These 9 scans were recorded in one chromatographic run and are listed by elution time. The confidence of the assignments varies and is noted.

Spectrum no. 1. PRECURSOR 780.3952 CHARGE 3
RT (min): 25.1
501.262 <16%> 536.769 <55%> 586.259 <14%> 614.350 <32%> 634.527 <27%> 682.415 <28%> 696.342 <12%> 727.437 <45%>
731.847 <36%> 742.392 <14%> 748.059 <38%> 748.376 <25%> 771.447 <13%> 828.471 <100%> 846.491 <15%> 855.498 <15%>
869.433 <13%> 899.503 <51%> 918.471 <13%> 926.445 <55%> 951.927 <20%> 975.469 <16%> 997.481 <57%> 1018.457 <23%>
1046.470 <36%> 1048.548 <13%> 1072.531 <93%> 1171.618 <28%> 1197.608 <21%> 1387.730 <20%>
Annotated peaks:
| m/z | ion |
|---|---|
| 869.433 | y(7) |
| 926.445 | y(8) +G |
| 997.481 | y(9) +A |
| 501.262 | b(5) |
| 614.350 | b(6) +L |
| 727.437 | b(7) +L |
| 855.498 | b(8) +Q |
| 771.447 | y(7)-H3PO4 |
| 828.471 | y(8)-H3PO4 |
| 899.503 | y(9)-H3PO4 |
| 1171.618 | y(12)-H3PO4 |
| 975.469 | y(18)-H2O²⁺ |
| 1197.608 | b(12)-NH3 |
Matches:
* KTAAELLQSQGSQAGGS[+79.9663]QTLKR - 50%
* KTAAELLQSQGSQAGGSQT[+79.9663]LKR - 40%
The doubt is over which residue is modified.

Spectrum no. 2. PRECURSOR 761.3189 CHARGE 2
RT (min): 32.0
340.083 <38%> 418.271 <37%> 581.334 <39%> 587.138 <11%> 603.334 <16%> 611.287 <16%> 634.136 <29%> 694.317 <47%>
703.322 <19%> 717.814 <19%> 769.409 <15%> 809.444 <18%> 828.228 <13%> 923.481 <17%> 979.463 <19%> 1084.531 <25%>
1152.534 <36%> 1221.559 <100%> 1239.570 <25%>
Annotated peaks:
| m/z | ion |
|---|---|
| 418.271 | y(4) |
| 581.334 | y(5) +Y |
| 809.444 | y(7) +DL |
| 923.481 | y(8) +N |
| 717.814 | y(12)²⁺ |
| 828.228 | b(7) |
| 1152.534 | y(10)-H3PO4 |
| 1239.570 | y(11)-H3PO4 |
Matches:
* SPSS[+79.9663]C[+57.0215]NDLYATVK - 60%
* SPS[+79.9663]SC[+57.0215]NDLYATVK - 30%
* S[+79.9663]PSSC[+57.0215]NDLYATVK - 5%
The doubt is over which residue is modified.

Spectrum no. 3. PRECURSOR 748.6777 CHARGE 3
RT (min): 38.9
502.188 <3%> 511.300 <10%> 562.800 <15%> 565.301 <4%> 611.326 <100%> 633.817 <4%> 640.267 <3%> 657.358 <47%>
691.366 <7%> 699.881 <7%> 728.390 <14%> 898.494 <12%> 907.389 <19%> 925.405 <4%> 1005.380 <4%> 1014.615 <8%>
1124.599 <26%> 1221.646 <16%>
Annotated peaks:
| m/z | ion |
|---|---|
| 657.358 | y(7) |
| 728.390 | y(8) +A |
| 898.494 | y(10) +GL |
| 1124.599 | y(12) +PE |
| 562.800 | y(12)²⁺ |
| 1221.646 | y(13) +P |
| 611.326 | y(13)²⁺ |
| 502.188 | b(6) |
| 640.267 | b(8)-H2O |
| 925.405 | b(11)-H3PO4 |
| 565.301 | internal-PPEGLA |
Matches:
* SQGGGDGVS[+79.9663]PTPPEGLAPGVEAGK - 70%
* S[+79.9663]QGGGDGVSPTPPEGLAPGVEAGK - 10%
* SQGGGDGVSPT[+79.9663]PPEGLAPGVEAGK - 5%
The doubt is over which residue is modified.

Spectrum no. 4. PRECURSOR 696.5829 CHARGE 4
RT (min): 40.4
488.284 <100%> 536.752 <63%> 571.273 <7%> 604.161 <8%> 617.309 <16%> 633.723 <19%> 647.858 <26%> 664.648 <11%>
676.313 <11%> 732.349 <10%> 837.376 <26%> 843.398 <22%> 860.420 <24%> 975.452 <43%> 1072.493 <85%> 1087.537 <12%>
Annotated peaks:
| m/z | ion |
|---|---|
| 488.284 | y(4) |
| 732.349 | y(6) +DE |
| 860.420 | y(7) +Q |
| 975.452 | y(8) +D |
| 1072.493 | y(9) +P |
| 536.752 | y(9)²⁺ |
| 571.273 | b(15)³⁺ |
| 843.398 | y(7)-NH3 |
| 676.313 | b(7)-H3PO4 |
Matches:
* S[+79.9663]PTSPSHLTHFKPLTPDQDEPPFK - 50%
* SPTS[+79.9663]PSHLTHFKPLTPDQDEPPFK - 25%
* SPTSPS[+79.9663]HLTHFKPLTPDQDEPPFK - 5%
The doubt is over which residue is modified.

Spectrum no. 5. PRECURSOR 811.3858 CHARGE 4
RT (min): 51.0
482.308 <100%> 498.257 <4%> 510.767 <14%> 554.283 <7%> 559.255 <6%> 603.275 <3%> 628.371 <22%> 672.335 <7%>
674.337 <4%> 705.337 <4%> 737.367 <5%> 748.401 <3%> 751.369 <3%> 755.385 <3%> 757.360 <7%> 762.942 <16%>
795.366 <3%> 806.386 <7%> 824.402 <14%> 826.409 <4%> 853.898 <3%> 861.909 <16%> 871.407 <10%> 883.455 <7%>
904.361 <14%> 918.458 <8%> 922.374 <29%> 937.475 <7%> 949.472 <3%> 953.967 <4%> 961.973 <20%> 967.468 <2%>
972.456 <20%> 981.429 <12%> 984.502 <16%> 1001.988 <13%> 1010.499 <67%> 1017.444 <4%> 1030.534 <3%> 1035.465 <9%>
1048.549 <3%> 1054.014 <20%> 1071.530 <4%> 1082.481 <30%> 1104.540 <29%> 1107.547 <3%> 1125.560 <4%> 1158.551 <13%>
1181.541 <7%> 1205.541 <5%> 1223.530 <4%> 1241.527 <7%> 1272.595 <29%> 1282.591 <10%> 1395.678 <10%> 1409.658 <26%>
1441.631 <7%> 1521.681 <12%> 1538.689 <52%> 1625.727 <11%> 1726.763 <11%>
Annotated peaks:
| m/z | ion |
|---|---|
| 482.308 | y(4) |
| 757.360 | y(6) +C[+57.0215]D |
| 871.407 | y(7) +N |
| 972.456 | y(8) +T |
| 1071.530 | y(9) +V |
| 1158.551 | y(10) +S |
| 1272.595 | y(11) +N |
| 1409.658 | y(12) +H |
| 705.337 | y(12)²⁺ |
| 861.909 | y(15)²⁺ +AEL |
| 918.458 | y(16)²⁺ +I |
| 961.973 | y(17)²⁺ +S |
| 1010.499 | y(18)²⁺ +P |
| 1054.014 | y(19)²⁺ +S |
| 1104.540 | y(20)²⁺ +T |
| 922.374 | b(8) |
| 1035.465 | b(9) +I |
| 1223.530 | b(11) +TS |
| 1001.988 | y(18)-NH3²⁺ |
| 737.367 | b(7)-H3PO4 |
| 824.402 | b(8)-H3PO4 |
| 904.361 | b(8)-H2O |
| 937.475 | b(9)-H3PO4 |
| 1017.444 | b(9)-H2O |
| 1125.560 | b(11)-H3PO4 |
| 498.257 | internal-PSIAE |
Matches:
* S[+79.9663]PVKPMDSITSPSIAELHNSVTNC[+57.0215]DPPLR - 95%
Calculated mass: 3241.5149 Da
Share of listed intensity explained: 60%
Residues whose order the peaks leave open: S1-S8, A15-L17, C24-D25, P26-R29

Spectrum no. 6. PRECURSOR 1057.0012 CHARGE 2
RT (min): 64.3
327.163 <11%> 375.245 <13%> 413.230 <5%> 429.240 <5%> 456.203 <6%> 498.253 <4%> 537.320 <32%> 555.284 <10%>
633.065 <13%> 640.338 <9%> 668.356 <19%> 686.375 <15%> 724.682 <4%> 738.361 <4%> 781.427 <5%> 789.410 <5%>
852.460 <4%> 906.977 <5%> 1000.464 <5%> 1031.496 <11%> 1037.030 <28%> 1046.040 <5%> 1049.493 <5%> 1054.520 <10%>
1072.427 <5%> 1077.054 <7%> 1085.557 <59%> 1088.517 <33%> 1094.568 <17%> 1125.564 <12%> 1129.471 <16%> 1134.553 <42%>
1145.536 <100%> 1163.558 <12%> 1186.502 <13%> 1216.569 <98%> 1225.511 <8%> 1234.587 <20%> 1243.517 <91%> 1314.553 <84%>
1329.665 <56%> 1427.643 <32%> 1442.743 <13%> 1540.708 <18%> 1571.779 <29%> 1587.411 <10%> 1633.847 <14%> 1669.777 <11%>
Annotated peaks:
| m/z | ion |
|---|---|
| 738.361 | y(6) |
| 1129.471 | y(10) |
| 1186.502 | y(11) +G |
| 1243.517 | y(12) +G |
| 1314.553 | y(13) +A |
| 1427.643 | y(14) +I |
| 1540.708 | y(15) +L |
| 1669.777 | y(16) +E |
| 686.375 | b(7) |
| 1031.496 | y(10)-H3PO4 |
| 1088.517 | y(11)-H3PO4 |
| 1145.536 | y(12)-H3PO4 |
| 1225.511 | y(12)-H2O |
| 1216.569 | y(13)-H3PO4 |
| 1329.665 | y(14)-H3PO4 |
| 1442.743 | y(15)-H3PO4 |
| 1571.779 | y(16)-H3PO4 |
| 327.163 | b(4)-H2O |
| 555.284 | b(6)-H2O |
| 668.356 | b(7)-H2O |
Matches:
* SGSIVELIAGGGSSC[+57.0215]S[+79.9663]PVLSR - 70%
* SGSIVELIAGGGSSC[+57.0215]SPVLS[+79.9663]R - 15%
The doubt is over which residue is modified.

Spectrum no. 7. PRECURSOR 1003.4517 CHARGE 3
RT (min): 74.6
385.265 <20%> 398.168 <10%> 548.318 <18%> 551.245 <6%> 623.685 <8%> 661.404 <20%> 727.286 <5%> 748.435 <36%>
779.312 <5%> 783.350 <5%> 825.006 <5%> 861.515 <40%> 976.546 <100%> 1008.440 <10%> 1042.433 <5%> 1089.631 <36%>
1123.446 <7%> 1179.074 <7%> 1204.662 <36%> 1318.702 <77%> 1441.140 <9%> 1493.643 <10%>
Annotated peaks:
| m/z | ion |
|---|---|
| 548.318 | y(4) |
| 661.404 | y(5) +L |
| 748.435 | y(6) +S |
| 861.515 | y(7) +L |
| 976.546 | y(8) +D |
| 1089.631 | y(9) +I |
| 1204.662 | y(10) +D |
| 1318.702 | y(11) +N |
| 551.245 | b(5) |
| 1008.440 | b(10) |
| 1123.446 | b(11) +D |
Matches:
* YTQGTGGDEVDDSVS[+79.9663]VNDIDLSLYIPR - 50%
* YTQGTGGDEVDDS[+79.9663]VSVNDIDLSLYIPR - 40%
The doubt is over which residue is modified.

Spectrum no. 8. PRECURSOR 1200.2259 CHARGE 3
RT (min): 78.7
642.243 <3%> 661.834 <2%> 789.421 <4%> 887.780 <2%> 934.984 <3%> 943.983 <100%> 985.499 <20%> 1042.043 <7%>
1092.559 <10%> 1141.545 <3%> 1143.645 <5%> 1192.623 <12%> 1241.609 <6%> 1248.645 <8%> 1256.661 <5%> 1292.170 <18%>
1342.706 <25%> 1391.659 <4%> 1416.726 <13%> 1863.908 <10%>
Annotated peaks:
| m/z | ion |
|---|---|
| 1143.645 | y(10) |
| 789.421 | y(13)²⁺ +RYD |
| 943.983 | y(16)²⁺ +PPD |
| 1141.545 | y(19)²⁺ +TIT[+79.9663] |
| 1241.609 | y(21)²⁺ +SI |
| 1391.659 | y(24)²⁺ +TAQ |
| 934.984 | y(16)-H2O²⁺ |
| 985.499 | y(17)-H3PO4²⁺ |
| 1042.043 | y(18)-H3PO4²⁺ |
| 1092.559 | y(19)-H3PO4²⁺ |
| 1192.623 | y(21)-H3PO4²⁺ |
| 1256.661 | y(22)-H3PO4²⁺ |
| 1292.170 | y(23)-H3PO4²⁺ |
| 1342.706 | y(24)-H3PO4²⁺ |
Matches:
* YFDDEFTAQSITIT[+79.9663]PPDRYDSLGLLELDQR - 90%
Calculated mass: 3597.6552 Da
Share of listed intensity explained: 85%
Residues whose order the peaks leave open: Y1-F6, T7-Q9, S10-I11, T12-T14, P15-D17, R18-D20, S21-R30

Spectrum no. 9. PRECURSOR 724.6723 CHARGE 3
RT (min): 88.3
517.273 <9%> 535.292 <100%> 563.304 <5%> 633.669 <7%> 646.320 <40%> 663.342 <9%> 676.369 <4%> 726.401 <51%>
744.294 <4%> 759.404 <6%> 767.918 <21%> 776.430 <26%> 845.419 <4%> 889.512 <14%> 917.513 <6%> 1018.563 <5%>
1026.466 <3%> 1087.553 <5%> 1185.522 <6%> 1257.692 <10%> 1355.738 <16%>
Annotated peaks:
| m/z | ion |
|---|---|
| 535.292 | y(5) |
| 663.342 | y(6) +Q |
| 776.430 | y(7) +L |
| 889.512 | y(8) +L |
| 1018.563 | y(9) +E |
| 517.273 | y(5)-H2O |
| 646.320 | y(6)-NH3 |
| 759.404 | y(7)-NH3 |
| 1257.692 | y(12)-H3PO4 |
| 726.401 | y(14)-H3PO4²⁺ |
| 1185.522 | b(12)-H3PO4 |
Matches:
* [+42.0106]-AAASVT[+79.9663]PPGS[+79.9663]LELLQPGFSK - 65%
* [+42.0106]-AAAS[+79.9663]VTPPGS[+79.9663]LELLQPGFSK - 20%
The doubt is over which residue is modified.

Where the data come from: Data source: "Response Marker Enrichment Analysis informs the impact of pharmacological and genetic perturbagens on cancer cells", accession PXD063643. organism=Homo sapiens. This study builds and validates an enrichment method, Response Marker Enrichment Analysis, for inferring the effects of drugs on cancer cells from proteomics data. In this phosphoproteomics set, three acute myeloid leukaemia cell lines (P31/FUJ, MV4-11, HL-60) were treated with cytarabine for 2, 6 or 24 hours or left as controls, in triplicate, to build compound activity marker signatures. Protease: trypsin. Instrument of acquisition: Q Exactive.